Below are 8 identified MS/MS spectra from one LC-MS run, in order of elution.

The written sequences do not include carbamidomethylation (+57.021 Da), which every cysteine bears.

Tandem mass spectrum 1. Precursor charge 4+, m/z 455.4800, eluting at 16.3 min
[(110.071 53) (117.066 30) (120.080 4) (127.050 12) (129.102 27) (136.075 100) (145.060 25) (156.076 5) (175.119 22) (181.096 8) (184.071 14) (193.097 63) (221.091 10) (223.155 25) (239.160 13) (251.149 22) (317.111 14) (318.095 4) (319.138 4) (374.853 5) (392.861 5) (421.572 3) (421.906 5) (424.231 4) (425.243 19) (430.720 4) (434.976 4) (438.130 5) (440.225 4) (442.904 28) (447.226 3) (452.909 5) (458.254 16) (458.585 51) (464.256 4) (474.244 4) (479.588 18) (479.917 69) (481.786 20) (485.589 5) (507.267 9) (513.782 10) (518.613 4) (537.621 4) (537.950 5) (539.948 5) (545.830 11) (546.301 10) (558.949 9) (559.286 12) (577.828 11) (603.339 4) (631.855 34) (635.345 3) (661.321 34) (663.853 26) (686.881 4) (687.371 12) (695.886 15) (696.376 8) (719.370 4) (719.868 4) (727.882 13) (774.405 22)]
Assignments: {"175.119": "y1 +R", "513.782": "y8^2+", "577.828": "y9^2+ +K", "635.345": "y10^2+ +D", "663.853": "y11^2+ +G", "442.904": "y11^3+", "727.882": "y12^2+ +Q", "485.589": "y12^3+", "539.948": "y13^3+ +Y", "558.949": "y14^3+ +G", "145.060": "b2 +GS", "481.786": "y8-CH4SO^2+", "545.830": "y9-CH4SO^2+", "631.855": "y11-CH4SO^2+", "695.886": "y12-CH4SO^2+", "719.370": "y12-NH3^2+", "127.050": "b2-H2O", "184.071": "b3-H2O", "117.066": "a2", "110.071": "H immonium", "136.075": "Y immonium", "559.286": "y14^3+ 13C", "719.868": "y12-NH3^2+ 13C"}
Candidates:
1. GSGYQGDKIM[Oxidation]HAINRR (confidence 99%)

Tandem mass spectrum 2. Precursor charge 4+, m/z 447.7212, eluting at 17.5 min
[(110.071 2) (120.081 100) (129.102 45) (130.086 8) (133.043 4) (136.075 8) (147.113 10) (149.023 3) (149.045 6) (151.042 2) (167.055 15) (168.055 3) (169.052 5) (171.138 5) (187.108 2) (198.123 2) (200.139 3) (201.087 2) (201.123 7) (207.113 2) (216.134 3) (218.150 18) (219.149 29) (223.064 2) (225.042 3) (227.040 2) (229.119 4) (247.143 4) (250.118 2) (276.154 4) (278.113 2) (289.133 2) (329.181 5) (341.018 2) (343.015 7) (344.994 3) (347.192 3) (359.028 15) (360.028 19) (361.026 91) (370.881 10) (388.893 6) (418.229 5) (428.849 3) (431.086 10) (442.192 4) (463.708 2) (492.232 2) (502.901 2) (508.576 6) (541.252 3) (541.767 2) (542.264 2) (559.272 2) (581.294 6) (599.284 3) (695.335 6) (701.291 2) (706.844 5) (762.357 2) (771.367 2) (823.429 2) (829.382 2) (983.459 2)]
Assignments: {"147.113": "y1 +K", "218.150": "y2 +A", "347.192": "y3 +E", "418.229": "y4 +A", "581.294": "y5 +Y", "695.335": "y6 +N", "823.429": "y7 +K", "983.459": "y8 +C", "492.232": "y8^2+", "541.767": "y9^2+ +V", "599.284": "y10^2+ +D", "706.844": "y12^2+ +SK", "771.367": "y13^2+ +E", "247.143": "b2 +FV", "129.102": "y1-H2O", "130.086": "y1-NH3", "200.139": "y2-H2O", "201.123": "y2-NH3", "329.181": "y3-H2O", "762.357": "y13-H2O^2+", "219.149": "a2", "198.123": "internal SK-H2O", "201.087": "internal AE", "216.134": "internal SK", "229.119": "internal VE", "250.118": "internal NY-CO", "278.113": "internal NY", "289.133": "internal CK", "120.081": "F immonium", "133.043": "C(cam) immonium", "136.075": "Y immonium", "542.264": "y9^2+ 13C"}
Candidates:
1. FVESKDVCKNYAEAK (confidence 99%)

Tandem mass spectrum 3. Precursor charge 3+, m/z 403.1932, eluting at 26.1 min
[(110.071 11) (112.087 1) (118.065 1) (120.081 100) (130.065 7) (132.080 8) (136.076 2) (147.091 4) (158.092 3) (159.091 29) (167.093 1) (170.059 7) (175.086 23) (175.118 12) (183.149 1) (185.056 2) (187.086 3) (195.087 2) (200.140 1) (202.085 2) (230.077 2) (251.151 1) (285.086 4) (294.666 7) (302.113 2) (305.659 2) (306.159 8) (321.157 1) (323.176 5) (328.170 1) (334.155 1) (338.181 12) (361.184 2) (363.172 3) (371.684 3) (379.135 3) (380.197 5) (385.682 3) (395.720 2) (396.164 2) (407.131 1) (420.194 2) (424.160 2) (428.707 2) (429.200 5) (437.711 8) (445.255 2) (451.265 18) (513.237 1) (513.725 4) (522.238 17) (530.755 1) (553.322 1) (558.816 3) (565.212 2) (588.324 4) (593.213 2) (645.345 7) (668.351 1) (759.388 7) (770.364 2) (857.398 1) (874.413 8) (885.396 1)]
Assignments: {"175.118": "y1 +R", "338.181": "y2 +Y", "451.265": "y3 +L", "588.324": "y4 +H", "294.666": "y4^2+", "645.345": "y5 +G", "323.176": "y5^2+", "759.388": "y6 +N", "380.197": "y6^2+", "874.413": "y7 +D", "437.711": "y7^2+", "530.755": "y8^2+ +W", "334.155": "b2 +FW", "158.092": "y1-NH3", "321.157": "y2-NH3", "371.684": "y6-NH3^2+", "428.707": "y7-H2O^2+", "429.200": "y7-NH3^2+", "522.238": "y8-NH3^2+", "306.159": "a2", "167.093": "internal GH-CO", "195.087": "internal GH", "230.077": "internal DN", "251.151": "internal HL", "302.113": "internal WD", "110.071": "H immonium", "112.087": "R-NH3 immonium", "120.081": "F immonium", "136.076": "Y immonium", "159.091": "W immonium"}
Candidates:
1. FWDNGHLYR (confidence 99%)

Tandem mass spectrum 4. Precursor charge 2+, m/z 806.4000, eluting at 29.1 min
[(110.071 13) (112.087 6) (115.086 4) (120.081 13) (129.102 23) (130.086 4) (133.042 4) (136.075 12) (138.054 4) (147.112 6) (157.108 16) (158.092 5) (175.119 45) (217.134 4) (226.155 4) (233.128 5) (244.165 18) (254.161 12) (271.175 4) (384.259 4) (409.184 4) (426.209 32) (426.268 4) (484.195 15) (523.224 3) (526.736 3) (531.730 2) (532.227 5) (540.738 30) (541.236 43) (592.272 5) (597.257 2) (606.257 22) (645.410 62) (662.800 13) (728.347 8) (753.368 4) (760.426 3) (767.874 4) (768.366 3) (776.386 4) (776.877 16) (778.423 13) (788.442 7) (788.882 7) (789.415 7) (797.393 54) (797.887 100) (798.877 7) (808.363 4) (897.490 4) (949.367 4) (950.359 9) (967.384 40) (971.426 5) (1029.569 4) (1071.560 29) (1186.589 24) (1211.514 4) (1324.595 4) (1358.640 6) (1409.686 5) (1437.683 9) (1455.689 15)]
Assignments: {"175.119": "y1 +R", "645.410": "y5", "897.490": "y7 +HD", "1071.560": "y9 +SS", "1186.589": "y10 +D", "1358.640": "y12 +GD", "1455.689": "y13 +P", "728.347": "y13^2+", "254.161": "b2 +RP", "426.209": "b4 +GD", "541.236": "b5 +D", "967.384": "b9", "484.195": "b9^2+", "540.738": "b10^2+ +L", "1211.514": "b11 +M", "606.257": "b11^2+", "1324.595": "b12 +L", "662.800": "b12^2+", "1437.683": "b13 +L", "157.108": "y1-H2O", "158.092": "y1-NH3", "271.175": "y2-NH3", "384.259": "y3-NH3", "409.184": "b4-NH3", "523.224": "b5-H2O", "949.367": "b9-H2O", "950.359": "b9-NH3", "531.730": "b10-H2O^2+", "532.227": "b10-NH3^2+", "597.257": "b11-H2O^2+", "1409.686": "a13", "797.393": "precursor-H2O^2+", "797.887": "precursor-NH3^2+", "110.071": "H immonium", "112.087": "R-NH3 immonium"}
Candidates:
1. RPGDDSSHDLMLLR (confidence 99%)

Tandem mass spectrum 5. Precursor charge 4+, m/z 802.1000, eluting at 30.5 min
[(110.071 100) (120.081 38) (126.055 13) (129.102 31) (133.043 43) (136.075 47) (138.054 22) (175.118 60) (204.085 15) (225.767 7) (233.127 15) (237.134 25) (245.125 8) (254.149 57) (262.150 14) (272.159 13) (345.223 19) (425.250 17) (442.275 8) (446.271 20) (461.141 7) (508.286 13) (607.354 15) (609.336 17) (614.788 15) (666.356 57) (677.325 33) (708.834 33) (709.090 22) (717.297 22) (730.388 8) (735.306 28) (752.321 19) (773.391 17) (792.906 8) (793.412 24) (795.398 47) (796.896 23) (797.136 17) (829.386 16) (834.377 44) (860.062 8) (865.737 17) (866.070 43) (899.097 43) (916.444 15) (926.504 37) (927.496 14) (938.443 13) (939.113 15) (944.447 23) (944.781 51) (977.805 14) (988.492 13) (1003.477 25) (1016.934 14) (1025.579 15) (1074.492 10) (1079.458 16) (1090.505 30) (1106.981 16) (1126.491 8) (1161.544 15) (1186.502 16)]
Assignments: {"175.118": "y1 +R", "262.150": "y2 +S", "446.271": "y4 +AL", "609.336": "y5 +Y", "666.356": "y6 +G", "795.398": "y7 +E", "1186.502": "y20^2+", "735.306": "b7", "834.377": "b8 +V", "1016.934": "b18^2+", "245.125": "y2-NH3", "717.297": "b7-H2O", "254.149": "internal ALS-H2O", "272.159": "internal ALS", "461.141": "internal CGQD", "110.071": "H immonium", "133.043": "C(cam) immonium", "136.075": "Y immonium"}
Candidates:
1. KGNCSSTVCGQDLQSHLCM[Oxidation]CAEGYALSR (confidence 90%)

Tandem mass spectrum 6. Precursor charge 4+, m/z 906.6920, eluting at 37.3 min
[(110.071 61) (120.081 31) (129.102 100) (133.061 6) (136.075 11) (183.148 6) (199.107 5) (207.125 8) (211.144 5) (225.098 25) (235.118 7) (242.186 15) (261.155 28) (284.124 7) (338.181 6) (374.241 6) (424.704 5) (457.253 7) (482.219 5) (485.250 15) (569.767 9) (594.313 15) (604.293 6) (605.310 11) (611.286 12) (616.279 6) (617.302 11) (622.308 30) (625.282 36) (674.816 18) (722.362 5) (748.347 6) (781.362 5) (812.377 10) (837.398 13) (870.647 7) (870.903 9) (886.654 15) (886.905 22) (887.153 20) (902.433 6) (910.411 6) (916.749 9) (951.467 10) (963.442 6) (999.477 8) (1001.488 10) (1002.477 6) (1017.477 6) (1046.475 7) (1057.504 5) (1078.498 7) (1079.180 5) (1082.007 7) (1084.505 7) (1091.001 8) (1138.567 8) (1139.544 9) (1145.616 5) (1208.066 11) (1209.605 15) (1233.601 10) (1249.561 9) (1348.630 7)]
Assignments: {"133.061": "y1 +N", "261.155": "y2 +K", "374.241": "y3 +L", "999.477": "y8", "1209.605": "y10 +PL", "605.310": "y10^2+", "722.362": "y12^2+ +PH", "951.467": "y16^2+", "1138.567": "y19^2+ +FQV", "1001.488": "y26^3+", "225.098": "b2 +HS", "338.181": "b3 +L", "485.250": "b4 +F", "622.308": "b5 +H", "424.704": "b7^2+ +PE", "963.442": "b8 +D", "482.219": "b8^2+", "1249.561": "b11 +TGQ", "625.282": "b11^2+", "1348.630": "b12 +V", "674.816": "b12^2+", "748.347": "b13^2+ +F", "812.377": "b14^2+ +Q", "1017.477": "b18^2+", "1091.001": "b19^2+ +F", "1139.544": "b20^2+ +P", "1208.066": "b21^2+ +H", "1046.475": "b27^3+", "1145.616": "y10-CH4SO", "604.293": "b5-H2O", "616.279": "b11-H2O^2+", "1082.007": "b19-H2O^2+", "457.253": "a4", "594.313": "a5", "902.433": "precursor-NH3^4+", "183.148": "internal PL-CO", "207.125": "internal HP-CO", "211.144": "internal PL", "235.118": "internal HP", "242.186": "internal LK", "110.071": "H immonium", "120.081": "F immonium", "136.075": "Y immonium"}
Candidates:
1. HSLFHPEDTGQVFQVSHSFPHPLYDM[Oxidation]SLLKN (confidence 99%)

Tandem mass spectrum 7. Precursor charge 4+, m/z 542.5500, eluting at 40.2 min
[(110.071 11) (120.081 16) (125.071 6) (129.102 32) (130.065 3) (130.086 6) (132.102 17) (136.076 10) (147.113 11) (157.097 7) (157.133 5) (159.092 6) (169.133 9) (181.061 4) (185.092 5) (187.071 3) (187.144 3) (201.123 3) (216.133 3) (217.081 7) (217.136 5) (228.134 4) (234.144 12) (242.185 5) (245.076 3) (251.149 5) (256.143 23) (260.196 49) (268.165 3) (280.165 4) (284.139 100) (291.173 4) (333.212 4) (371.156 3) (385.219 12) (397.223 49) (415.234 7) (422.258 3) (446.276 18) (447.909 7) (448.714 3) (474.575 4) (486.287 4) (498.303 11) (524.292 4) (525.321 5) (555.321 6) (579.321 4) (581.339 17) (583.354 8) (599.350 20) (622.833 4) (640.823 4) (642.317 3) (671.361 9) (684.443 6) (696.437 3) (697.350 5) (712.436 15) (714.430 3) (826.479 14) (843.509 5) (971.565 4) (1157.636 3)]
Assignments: {"147.113": "y1 +K", "234.144": "y2 +S", "333.212": "y3 +V", "583.354": "y5 +HL", "696.437": "y6 +L", "843.509": "y7 +F", "422.258": "y7^2+", "971.565": "y9 +GA", "486.287": "y9^2+", "1157.636": "y11 +GE", "579.321": "y11^2+", "622.833": "y12^2+ +S", "671.361": "y13^2+ +P", "447.909": "y13^3+", "385.219": "b3 +RLD", "498.303": "b4 +I", "599.350": "b5 +T", "712.436": "b6 +L", "826.479": "b7 +N", "129.102": "y1-H2O", "130.086": "y1-NH3", "216.133": "y2-H2O", "581.339": "b5-H2O", "291.173": "b5-H2O^2+", "684.443": "a6", "371.156": "internal PSGE", "110.071": "H immonium", "120.081": "F immonium"}
Candidates:
1. RLDITLNPSGEGAFLHLVSK (confidence 99%)

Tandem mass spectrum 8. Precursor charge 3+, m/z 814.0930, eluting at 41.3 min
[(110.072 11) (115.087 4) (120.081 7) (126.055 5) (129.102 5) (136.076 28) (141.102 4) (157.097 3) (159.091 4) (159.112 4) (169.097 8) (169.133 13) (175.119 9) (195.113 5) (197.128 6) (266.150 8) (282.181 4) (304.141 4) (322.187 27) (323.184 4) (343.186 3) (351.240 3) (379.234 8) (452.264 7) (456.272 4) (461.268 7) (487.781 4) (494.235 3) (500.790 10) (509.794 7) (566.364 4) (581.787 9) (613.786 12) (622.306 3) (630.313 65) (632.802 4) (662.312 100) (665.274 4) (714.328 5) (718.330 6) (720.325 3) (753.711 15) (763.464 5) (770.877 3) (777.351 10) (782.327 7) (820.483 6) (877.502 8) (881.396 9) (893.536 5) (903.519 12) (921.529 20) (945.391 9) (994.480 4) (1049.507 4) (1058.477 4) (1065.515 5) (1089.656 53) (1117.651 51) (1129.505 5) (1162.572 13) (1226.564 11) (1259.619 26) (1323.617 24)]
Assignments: {"175.119": "y1 +R", "494.235": "y4 +ATM[Oxidation]", "782.327": "y6 +CQ", "945.391": "y7 +Y", "1058.477": "y8 +L", "1129.505": "y9 +A", "1226.564": "y10 +P", "613.786": "y10^2+", "1323.617": "y11 +P", "662.312": "y11^2+", "343.186": "b2 +WR", "456.272": "b3 +L", "763.464": "b6 +PPL", "820.483": "b7 +G", "921.529": "b8 +T", "461.268": "b8^2+", "509.794": "b9^2+ +P", "1117.651": "b10 +V", "304.141": "y2-H2O", "718.330": "y6-CH4SO", "881.396": "y7-CH4SO", "994.480": "y8-CH4SO", "1065.515": "y9-CH4SO", "1162.572": "y10-CH4SO", "581.787": "y10-CH4SO^2+", "1259.619": "y11-CH4SO", "630.313": "y11-CH4SO^2+", "903.519": "b8-H2O", "452.264": "b8-H2O^2+", "500.790": "b9-H2O^2+", "893.536": "a8", "1089.656": "a10", "141.102": "internal PA-CO", "169.097": "internal PA", "169.133": "internal PV-CO", "195.113": "internal PP", "197.128": "internal PV", "266.150": "internal PPA", "282.181": "internal PAL", "379.234": "internal PPAL", "136.076": "Y immonium", "159.091": "W immonium"}
Candidates:
1. WRLPPLGTPVPPALYCQATM[Oxidation]R (confidence 99%)

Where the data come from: The material is from Homo sapiens. Sample conditions: material: urine; clinical group: healthy; extract: protein fraction (ultrafiltration retentate, digested); fraction: fraction 7-9; method: LC-MS/MS, Q Exactive. Precursors were fragmented using HCD.